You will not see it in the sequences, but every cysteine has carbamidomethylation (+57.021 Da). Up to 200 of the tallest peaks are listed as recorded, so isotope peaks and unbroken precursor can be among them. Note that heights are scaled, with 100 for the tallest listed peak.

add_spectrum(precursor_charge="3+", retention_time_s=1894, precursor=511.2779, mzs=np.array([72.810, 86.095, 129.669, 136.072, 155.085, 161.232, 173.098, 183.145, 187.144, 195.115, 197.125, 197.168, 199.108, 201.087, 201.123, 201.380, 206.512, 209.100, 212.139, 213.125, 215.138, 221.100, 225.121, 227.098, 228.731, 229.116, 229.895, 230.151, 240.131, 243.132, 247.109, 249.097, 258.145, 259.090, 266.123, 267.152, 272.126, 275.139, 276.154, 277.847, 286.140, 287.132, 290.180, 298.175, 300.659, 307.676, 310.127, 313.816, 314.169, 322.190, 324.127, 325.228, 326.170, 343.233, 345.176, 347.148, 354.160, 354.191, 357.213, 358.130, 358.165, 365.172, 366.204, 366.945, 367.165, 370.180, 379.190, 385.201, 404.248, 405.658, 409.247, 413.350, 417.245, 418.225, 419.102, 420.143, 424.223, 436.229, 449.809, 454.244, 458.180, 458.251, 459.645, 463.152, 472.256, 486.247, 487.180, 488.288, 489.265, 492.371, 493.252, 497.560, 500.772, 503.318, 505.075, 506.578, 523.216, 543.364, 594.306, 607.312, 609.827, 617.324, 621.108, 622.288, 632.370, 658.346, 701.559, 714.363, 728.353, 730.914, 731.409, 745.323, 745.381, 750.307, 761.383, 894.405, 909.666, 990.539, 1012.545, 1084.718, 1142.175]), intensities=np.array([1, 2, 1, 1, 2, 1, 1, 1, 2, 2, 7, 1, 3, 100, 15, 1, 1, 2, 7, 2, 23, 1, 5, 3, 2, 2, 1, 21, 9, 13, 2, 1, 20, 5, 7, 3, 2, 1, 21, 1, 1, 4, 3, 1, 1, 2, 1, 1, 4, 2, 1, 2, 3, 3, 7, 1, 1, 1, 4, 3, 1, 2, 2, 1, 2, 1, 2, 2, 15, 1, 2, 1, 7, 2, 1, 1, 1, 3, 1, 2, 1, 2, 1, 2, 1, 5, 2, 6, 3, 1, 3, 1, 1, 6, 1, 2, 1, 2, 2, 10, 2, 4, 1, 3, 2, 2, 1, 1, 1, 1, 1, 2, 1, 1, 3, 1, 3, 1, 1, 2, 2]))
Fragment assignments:
276.154  y_2 +EK
404.248  y_3 +K
503.318  y_4 +V
632.370  y_5 +E
609.827  y_10²⁺
201.087  b_2 +AE
314.169  b_3 +L
658.346  b_6 +TKD
258.145  y_2-H2O
307.676  y_5-H2O²⁺
486.247  y_8-H2O²⁺
343.233  int LTK
345.176  int TKD
357.213  int KDL
86.095  L/I immonium
First choice: AELTKDLEEVKEK
Chance of being right: 0.99
Other possibilities: -
Precursor error: -1.5 ppm; Share of listed intensity explained: 40%; Cleavages seen: 7 of 12; Species: Gallus gallus; Precursor neutral mass: 1530.812 Da; Stretches of unproven order: A1-E2, T4-D6, L7-E8, E12-K13

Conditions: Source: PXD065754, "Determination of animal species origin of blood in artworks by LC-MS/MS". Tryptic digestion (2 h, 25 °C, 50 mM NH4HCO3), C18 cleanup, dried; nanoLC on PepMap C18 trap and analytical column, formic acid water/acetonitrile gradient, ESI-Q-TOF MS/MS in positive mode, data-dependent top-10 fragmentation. Sample details: extract: tryptic peptide digest. Proteolysis was carried out with trypsin. The experiment used timsTOF HT as its mass spectrometer.